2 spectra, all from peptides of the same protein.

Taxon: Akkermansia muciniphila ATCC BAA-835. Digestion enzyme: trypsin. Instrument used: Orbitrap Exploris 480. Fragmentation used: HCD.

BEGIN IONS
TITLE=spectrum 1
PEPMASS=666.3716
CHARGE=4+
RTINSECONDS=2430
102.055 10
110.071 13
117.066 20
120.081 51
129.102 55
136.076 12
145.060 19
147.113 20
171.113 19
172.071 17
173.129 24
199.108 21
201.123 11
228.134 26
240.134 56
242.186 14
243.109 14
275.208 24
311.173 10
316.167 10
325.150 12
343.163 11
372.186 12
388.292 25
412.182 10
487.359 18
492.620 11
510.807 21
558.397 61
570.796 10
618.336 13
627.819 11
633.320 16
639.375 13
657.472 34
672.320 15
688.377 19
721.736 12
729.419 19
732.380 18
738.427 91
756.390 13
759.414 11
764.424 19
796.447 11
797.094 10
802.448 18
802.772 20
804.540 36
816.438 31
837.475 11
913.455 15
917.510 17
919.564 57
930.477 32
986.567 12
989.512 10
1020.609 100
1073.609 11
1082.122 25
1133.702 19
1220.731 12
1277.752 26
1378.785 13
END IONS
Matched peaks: y1 +K 147.113, y2 +K 275.208, y3 +L 388.292, y4 +V 487.359, y5 +A 558.397, y6 +V 657.472, y7 +F 804.540, y8 +D 919.564, y9 +T 1020.609, y9++ 510.807, y10 +L 1133.702, y11 +S 1220.731, y12 +G 1277.752, y12++ 639.375, y13 +T 1378.785, y14++ +P 738.427, y14+++ 492.620, y16++ +PT 837.475, y20++ 1082.122, y20+++ 721.736, y22+++ +GA 764.424, y23+++ +N 802.448, b2 +GS 145.060, b4 +LN 372.186, b10 989.512, y1-H2O 129.102, y14-H2O++ 729.419, y20-NH3++ 1073.609, b3-H2O 240.134, b5-NH3 412.182, b16-H2O++ 756.390, a2 117.066, VA internal 171.113, NG internal 172.071, SL-CO internal 173.129, PT internal 199.108, SL internal 201.123, LN internal 228.134, LK internal 242.186, NGA internal 243.109, PTGS internal 343.163, imm. F 120.081
Best candidate: GSLNGASFRVPTPTGSLTDFVAVLKK - 99%

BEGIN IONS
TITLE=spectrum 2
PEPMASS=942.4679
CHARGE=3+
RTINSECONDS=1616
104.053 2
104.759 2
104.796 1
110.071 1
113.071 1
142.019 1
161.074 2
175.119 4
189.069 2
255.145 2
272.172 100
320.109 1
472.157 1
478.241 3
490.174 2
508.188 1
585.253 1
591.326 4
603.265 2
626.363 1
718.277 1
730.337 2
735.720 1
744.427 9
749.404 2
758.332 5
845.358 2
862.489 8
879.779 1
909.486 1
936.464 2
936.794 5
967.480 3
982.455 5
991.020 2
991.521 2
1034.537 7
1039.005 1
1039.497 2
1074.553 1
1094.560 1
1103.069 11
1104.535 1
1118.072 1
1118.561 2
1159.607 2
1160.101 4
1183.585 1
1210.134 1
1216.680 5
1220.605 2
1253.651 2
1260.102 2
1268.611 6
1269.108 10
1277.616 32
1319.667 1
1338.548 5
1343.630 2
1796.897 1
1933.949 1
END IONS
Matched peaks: y1 +R 175.119, y2 +P 272.172, y6 749.404, y7 +L 862.489, y12++ 744.427, y15++ +TND 909.486, y16++ +Y 991.020, y17++ +S 1034.537, y18++ +H 1103.069, y19++ +I 1159.607, y20++ +T 1210.134, y21++ +S 1253.651, y22+++ +M 879.779, b2 +GM 189.069, b3 +M 320.109, b5 +ST 508.188, b7 +IH 758.332, b8 +S 845.358, b12 1338.548, b17++ 982.455, b18++ +L 1039.005, b22++ 1277.616, y2-NH3 255.145, y18-NH3++ 1094.560, b5-H2O 490.174, b6-H2O 603.265, b22-H2O++ 1268.611, b22-NH3++ 1269.108, a2 161.074, a7 730.337, precursor-H2O+++ 936.464, precursor-NH3+++ 936.794, PHKD internal 478.241, imm. M 104.053, imm. H 110.071, y16++ isotope 991.521, y19++ isotope 1160.101
Best candidate: GMMSTIHSYTNDQRILDLPHKDPR - 99%

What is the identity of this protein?
Glyceraldehyde-3-phosphate dehydrogenase (Amuc_1417, B2UKW7).

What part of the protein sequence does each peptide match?
GMMSTIHSYTNDQRILDLPHKDPR (172-195), GSLNGASFRVPTPTGSLTDFVAVLKK (224-249).

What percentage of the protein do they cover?
50 of the 341 residues, or 15%.